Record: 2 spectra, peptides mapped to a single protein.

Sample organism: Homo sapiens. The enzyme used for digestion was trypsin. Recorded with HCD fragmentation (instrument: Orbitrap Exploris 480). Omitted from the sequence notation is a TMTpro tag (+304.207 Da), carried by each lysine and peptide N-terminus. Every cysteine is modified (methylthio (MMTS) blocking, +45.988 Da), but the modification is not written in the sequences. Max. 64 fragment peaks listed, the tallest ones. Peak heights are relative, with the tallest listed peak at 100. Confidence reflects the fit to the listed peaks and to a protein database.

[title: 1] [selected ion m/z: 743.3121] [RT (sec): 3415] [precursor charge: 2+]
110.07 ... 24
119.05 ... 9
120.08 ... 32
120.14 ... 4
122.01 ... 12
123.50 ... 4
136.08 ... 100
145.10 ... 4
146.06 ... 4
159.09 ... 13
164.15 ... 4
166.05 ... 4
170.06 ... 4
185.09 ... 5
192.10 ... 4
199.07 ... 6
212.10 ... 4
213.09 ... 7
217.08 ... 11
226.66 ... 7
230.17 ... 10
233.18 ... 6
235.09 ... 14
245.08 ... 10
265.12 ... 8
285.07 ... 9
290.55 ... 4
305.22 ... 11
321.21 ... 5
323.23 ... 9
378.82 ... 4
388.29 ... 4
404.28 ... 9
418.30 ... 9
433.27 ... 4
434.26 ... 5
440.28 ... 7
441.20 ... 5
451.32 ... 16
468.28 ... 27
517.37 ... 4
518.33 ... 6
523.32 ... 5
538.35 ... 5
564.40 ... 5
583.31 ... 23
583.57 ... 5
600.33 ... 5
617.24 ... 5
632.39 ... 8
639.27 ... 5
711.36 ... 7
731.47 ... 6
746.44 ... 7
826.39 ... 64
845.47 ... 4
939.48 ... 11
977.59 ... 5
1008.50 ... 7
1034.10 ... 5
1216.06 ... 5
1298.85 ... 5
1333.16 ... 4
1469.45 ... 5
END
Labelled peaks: 136.08: imm Y, 217.08: y2-H2O, 235.09: y2, 265.12: internal YT, 305.22: intact tag, 440.28: a1, 468.28: b1, 583.31: b2, 711.36: b3, 826.39: b4, 939.48: b5
Sequence: YDQDLCYTD
ID confidence: confident, 99%

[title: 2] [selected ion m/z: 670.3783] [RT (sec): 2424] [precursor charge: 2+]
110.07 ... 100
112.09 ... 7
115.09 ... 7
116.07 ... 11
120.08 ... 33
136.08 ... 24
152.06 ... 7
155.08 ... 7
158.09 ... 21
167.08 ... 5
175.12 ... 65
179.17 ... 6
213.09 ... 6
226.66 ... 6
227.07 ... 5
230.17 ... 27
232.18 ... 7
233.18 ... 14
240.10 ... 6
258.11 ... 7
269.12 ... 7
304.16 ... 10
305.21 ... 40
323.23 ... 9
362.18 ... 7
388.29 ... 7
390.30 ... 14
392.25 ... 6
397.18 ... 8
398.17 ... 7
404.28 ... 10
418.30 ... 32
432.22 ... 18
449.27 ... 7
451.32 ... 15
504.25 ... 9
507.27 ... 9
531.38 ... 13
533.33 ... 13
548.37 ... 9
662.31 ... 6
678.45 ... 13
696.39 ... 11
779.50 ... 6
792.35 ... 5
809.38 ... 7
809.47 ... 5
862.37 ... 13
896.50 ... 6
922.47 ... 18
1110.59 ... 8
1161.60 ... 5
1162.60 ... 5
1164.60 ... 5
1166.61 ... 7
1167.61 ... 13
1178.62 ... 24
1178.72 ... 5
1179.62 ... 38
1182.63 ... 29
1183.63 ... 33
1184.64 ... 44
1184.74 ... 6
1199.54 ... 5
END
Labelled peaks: 112.09: imm R-NH3, 120.08: imm F, 158.09: y1-NH3, 175.12: y1, 304.16: y2, 305.21: intact tag, 390.30: a1, 418.30: b1, 432.22: y3, 531.38: b2, 662.31: y5, 678.45: b3, 779.50: b4, 792.35: y6-NH3, 809.38: y6, 922.47: y7
Sequence: ILFTEQER
ID confidence: confident, 99%

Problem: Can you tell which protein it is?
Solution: 116 kDa U5 small nuclear ribonucleoprotein component (EFTUD2, Q15029).

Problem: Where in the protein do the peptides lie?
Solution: YDQDLCYTD (161-169), ILFTEQER (170-177).

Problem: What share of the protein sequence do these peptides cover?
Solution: A total of 17 of 972 residues (2%).